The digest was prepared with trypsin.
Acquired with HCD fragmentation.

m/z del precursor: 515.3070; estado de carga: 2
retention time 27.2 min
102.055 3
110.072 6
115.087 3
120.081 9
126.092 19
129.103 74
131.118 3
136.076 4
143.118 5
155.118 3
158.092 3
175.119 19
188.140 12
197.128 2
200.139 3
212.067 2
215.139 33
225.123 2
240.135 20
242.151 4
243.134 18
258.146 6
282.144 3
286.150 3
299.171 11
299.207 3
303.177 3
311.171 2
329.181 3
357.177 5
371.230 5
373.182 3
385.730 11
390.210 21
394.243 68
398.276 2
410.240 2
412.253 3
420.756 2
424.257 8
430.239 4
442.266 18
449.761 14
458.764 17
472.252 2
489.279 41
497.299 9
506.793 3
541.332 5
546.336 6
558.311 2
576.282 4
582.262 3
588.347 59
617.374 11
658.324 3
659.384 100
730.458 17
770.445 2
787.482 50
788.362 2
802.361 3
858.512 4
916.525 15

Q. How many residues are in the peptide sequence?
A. Residues: 9.

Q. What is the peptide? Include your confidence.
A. IEKAVVSQR (confidence 99%)

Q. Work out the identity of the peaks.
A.
ion	m/z
immonium E	102.055
y1-NH3	158.092
y1	175.119
int KA	200.139
a2	215.139
b2-H2O	225.123
int EK-H2O	240.135
b2	243.134
int EK	258.146
y2-NH3	286.150
int KAV	299.207
y2	303.177
int EKA-H2O	311.171
int EKA	329.181
b3	371.230
y3-NH3	373.182
y7-NH3^2+	385.730
y3	390.210
y7^2+	394.243
int KAVV	398.276
b4-H2O	424.257
b4	442.266
y8-H2O^2+	449.761
y8^2+	458.764
y4-NH3	472.252
y4	489.279
p-NH3^2+	506.793
b5	541.332
y5	588.347
y6	659.384
y7	787.482
y8	916.525